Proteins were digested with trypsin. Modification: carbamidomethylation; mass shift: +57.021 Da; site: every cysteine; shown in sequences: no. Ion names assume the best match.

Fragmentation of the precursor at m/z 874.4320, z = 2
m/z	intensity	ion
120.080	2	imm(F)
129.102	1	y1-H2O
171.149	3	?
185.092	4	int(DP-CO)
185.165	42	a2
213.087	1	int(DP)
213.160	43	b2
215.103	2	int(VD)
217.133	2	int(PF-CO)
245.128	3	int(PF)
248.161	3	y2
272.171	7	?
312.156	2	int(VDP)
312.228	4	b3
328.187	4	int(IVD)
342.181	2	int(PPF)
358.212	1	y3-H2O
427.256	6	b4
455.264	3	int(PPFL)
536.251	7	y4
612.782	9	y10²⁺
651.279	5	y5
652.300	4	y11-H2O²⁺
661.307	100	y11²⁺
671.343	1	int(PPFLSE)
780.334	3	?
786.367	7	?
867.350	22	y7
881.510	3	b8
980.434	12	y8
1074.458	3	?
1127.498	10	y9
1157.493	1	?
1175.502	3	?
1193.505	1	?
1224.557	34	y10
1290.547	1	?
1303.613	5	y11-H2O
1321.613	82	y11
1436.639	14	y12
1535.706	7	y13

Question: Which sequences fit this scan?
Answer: VIVDPPFLSEDCQTK (confidence 99%)